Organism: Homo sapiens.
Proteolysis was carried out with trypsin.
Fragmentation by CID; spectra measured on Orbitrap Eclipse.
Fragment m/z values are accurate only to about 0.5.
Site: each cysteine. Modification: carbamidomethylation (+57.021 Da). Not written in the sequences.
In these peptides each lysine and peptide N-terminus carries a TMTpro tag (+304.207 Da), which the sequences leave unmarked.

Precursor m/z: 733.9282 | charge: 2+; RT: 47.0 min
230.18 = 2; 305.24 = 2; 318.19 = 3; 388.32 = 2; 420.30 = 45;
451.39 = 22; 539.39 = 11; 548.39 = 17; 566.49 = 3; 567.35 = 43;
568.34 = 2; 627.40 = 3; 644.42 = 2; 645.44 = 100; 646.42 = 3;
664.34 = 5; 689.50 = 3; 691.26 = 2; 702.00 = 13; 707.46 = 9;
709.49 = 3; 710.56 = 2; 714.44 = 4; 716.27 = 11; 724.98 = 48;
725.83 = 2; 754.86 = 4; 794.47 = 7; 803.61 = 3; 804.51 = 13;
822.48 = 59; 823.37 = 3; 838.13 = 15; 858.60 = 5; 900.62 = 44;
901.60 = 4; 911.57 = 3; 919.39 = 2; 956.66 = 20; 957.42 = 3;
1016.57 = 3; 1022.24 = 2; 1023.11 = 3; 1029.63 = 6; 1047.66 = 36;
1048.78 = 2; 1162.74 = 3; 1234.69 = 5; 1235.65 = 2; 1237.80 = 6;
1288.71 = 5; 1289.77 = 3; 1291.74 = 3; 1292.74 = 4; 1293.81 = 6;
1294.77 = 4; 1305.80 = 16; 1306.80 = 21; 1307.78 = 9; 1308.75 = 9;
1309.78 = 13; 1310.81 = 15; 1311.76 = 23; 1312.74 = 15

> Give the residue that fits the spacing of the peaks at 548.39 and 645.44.
The separation is 97.05, consistent with proline (P) at residue mass 97.05.

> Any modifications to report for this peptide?
No, there is none to report.

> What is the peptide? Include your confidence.
DFPASPPK (very high)

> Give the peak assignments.
420.30 [b(1)] | 451.39 [y(1)] | 539.39 [a(2)] | 548.39 [y(2)] | 567.35 [b(2)] | 568.34 [b(2) isotope] | 627.40 [y(3)-H2O] | 645.44 [y(3)] | 664.34 [b(3)] | 707.46 [a(4)] | 714.44 [y(4)-H2O] | 724.98 [prec-H2O++] | 794.47 [a(5)] | 803.61 [y(5)] | 804.51 [b(5)-H2O] | 822.48 [b(5)] | 823.37 [b(5) isotope] | 900.62 [y(6)] | 919.39 [b(6)] | 1016.57 [b(7)] | 1029.63 [y(7)-H2O] | 1047.66 [y(7)] | 1048.78 [y(7) isotope]

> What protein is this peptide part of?
Ubiquitin-conjugating enzyme E2 S (UBE2S, Q16763), residues 69 to 76.

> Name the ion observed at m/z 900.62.
Assignment for m/z 900.62: y(6), i.e. the last 6 residues (PASPPK), charge 1+.